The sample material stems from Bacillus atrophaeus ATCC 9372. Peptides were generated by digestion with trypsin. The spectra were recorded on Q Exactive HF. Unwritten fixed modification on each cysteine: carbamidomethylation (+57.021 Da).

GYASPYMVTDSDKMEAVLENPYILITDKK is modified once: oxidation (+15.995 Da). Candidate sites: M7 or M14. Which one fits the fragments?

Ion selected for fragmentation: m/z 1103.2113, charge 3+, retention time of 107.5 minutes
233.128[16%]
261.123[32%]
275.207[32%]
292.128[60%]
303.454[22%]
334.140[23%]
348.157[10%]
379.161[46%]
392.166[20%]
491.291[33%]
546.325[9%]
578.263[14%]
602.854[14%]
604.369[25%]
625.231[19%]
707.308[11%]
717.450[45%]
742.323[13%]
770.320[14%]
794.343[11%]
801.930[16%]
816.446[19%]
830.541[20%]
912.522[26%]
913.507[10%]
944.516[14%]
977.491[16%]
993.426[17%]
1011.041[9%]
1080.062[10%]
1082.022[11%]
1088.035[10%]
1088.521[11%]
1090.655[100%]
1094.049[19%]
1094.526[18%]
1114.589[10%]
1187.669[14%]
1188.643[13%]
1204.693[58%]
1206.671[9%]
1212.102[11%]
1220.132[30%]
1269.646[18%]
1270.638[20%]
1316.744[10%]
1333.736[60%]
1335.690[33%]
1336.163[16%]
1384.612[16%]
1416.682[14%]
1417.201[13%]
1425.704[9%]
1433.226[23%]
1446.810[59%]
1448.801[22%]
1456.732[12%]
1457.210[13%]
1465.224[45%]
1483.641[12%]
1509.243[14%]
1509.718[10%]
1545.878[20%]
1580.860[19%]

Judged by b(7) at 770.320, y(21)^2+ at 1220.132 and y(22)^2+ at 1269.646, the fit is to M14 and not to M7. Result: site M14, GYASPYMVTDSDKM[Oxidation]EAVLENPYILITDKK.

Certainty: secure, 99%
Marked peaks: 275.207 (y(2)), 491.291 (y(4)), 604.369 (y(5)), 717.450 (y(6)), 830.541 (y(7)), 1090.655 (y(9)), 1204.693 (y(10)), 602.854 (y(10)^2+), 1333.736 (y(11)), 1446.810 (y(12)), 1545.878 (y(13)), 1011.041 (y(17)^2+), 1220.132 (y(21)^2+), 1269.646 (y(22)^2+), 1416.682 (y(24)^2+), 1465.224 (y(25)^2+), 292.128 (b(3)), 379.161 (b(4)), 770.320 (b(7)), 1187.669 (y(10)-17), 1433.226 (y(25)-64^2+), 1456.732 (y(25)-17^2+), 742.323 (a(7)), 233.128 (int PY-28), 261.123 (int PY), 348.157 (int SPY), 392.166 (int PYM), 707.308 (int PYMVTD)